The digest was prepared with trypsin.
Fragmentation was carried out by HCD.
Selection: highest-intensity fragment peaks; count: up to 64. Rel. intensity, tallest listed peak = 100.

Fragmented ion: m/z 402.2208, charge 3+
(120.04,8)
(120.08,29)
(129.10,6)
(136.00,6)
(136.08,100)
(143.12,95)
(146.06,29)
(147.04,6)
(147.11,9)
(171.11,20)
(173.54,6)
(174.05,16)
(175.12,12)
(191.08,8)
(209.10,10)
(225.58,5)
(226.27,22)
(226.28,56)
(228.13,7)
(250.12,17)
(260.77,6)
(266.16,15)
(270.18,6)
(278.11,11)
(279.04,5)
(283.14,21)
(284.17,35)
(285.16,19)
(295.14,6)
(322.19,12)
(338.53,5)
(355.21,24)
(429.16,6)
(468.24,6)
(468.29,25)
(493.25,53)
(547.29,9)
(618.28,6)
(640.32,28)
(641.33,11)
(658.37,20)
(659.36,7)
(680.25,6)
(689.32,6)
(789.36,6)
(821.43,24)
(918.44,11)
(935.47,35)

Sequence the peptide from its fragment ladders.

At charge 3+, a precursor m/z of 402.2208 gives a neutral mass of 1203.641 Da.

y ladder from the C-terminus, baseline water + proton = 19.018:
y1 147.11: +128.09 = K
y2 284.17: +137.06 = H
y3 355.21: +71.04 = A
y4 468.29: +113.08 = L/I
y5 658.37: +190.08 = W(+3.99)
y6 821.43: +163.06 = Y
y7 935.47: +114.04 = N
The last y ion falls 269.18 short of MH+, which corresponds to a gap that fits L/I + R (order open)

b ions, from the N-terminus, starting at a proton (1.007):
b? 270.18: +269.17 = a gap that fits L/I + R (order open)
b? 547.29: +277.11 = a gap that fits N + Y (order open)

Combined: <gap 269.17>NYW[Trp->Kynurenin]LAHK. These steps give only the mass of each gap. Each L may be isoleucine.

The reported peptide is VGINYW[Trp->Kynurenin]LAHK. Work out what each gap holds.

- VGI: calculated 269.174, observed 269.17
Total: 1203.640 Da calculated, 1203.641 Da from the precursor.

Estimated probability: 90%
Peak labels: 129.10 (a2); 136.08 (Imm-Y); 147.11 (y1); 266.16 (y2-H2O); 270.18 (b3); 284.17 (y2); 285.16 (GIN internal); 322.19 (LAH internal); 355.21 (y3); 468.24 (y7²⁺); 468.29 (y4); 547.29 (b5); 658.37 (y5); 821.43 (y6); 918.44 (y7-NH3); 935.47 (y7)